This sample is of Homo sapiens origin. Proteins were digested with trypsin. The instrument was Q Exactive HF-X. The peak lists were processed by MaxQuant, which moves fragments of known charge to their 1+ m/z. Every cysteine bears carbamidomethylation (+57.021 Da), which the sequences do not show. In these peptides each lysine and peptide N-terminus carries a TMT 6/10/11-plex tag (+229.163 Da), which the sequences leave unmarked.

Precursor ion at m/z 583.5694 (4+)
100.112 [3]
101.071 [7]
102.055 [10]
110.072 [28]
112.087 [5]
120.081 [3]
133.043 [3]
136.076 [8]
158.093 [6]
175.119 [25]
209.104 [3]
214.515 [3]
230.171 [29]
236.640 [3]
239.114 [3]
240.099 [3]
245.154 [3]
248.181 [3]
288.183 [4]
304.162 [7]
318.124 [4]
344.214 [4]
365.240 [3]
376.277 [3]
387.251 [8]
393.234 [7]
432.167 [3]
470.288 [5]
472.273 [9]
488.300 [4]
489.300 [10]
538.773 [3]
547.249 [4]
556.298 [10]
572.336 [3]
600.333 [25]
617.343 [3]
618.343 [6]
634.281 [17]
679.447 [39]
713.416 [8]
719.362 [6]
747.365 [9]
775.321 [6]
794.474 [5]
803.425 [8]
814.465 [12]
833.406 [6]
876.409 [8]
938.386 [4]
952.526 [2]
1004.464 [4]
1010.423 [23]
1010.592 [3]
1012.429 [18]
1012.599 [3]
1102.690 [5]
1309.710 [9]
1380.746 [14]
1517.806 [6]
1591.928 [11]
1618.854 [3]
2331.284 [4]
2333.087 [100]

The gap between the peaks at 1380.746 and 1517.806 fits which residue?
The gap amounts to 137.060; the matching residue is histidine (H) at residue mass 137.059.

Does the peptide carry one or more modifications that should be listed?
Yep: deamidation on N13.

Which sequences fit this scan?
NQQITHANNTVSN(deam)FKR (secure, 99%)

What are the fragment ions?
Imm-Q	101.071
Imm-H	110.072
Imm-R-NH3	112.087
Imm-F	120.081
y1-NH3	158.093
y1	175.119
tag ion	230.171
b1	344.214
b2	472.273
a3	572.336
b3	600.333
y3	679.447
b4	713.416
y4	794.474
b5	814.465
y9	1309.710
y10	1380.746
y11	1517.806
y12	1618.854